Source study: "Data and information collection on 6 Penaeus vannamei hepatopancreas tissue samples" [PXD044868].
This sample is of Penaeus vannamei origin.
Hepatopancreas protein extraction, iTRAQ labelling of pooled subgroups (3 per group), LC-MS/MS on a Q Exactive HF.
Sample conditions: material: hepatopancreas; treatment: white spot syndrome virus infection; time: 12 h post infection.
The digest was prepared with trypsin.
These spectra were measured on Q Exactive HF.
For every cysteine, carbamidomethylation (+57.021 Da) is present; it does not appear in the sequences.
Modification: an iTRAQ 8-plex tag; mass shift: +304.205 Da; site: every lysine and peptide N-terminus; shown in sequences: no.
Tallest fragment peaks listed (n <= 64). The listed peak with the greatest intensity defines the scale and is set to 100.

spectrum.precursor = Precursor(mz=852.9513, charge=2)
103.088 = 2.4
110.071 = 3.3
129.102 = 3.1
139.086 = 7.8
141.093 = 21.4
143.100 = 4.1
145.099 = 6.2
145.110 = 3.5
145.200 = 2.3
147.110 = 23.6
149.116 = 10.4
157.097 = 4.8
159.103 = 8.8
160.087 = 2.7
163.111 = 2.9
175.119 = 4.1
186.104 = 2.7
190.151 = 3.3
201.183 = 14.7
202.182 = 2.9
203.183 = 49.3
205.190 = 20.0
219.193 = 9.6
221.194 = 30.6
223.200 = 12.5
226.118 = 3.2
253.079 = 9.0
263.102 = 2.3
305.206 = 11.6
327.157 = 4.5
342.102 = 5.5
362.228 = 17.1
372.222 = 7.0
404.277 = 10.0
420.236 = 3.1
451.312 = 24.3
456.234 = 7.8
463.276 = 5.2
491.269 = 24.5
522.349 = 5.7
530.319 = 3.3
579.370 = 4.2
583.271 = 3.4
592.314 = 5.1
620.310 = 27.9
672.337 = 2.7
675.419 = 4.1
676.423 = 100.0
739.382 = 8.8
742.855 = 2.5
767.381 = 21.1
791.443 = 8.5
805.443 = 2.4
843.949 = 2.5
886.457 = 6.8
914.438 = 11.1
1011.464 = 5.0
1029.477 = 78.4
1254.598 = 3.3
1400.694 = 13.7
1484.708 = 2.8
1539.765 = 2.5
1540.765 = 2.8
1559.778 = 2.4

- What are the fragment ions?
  {"FD internal": 263.102, "whole tag": 305.206, "b1": 362.228, "y1": 451.312, "a2": 463.276, "b2": 491.269, "y2": 522.349, "y3": 579.370, "a3": 592.314, "b3": 620.310, "y9++": 672.337, "y4": 676.423, "a4": 739.382, "b4": 767.381, "y5": 791.443, "parent-H2O++": 843.949, "a5": 886.457, "b5": 914.438, "b6-H2O": 1011.464, "b6": 1029.477, "b9": 1254.598}

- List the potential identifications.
  GEEFFDPGAK - very strong, 99%

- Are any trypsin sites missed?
  No, none.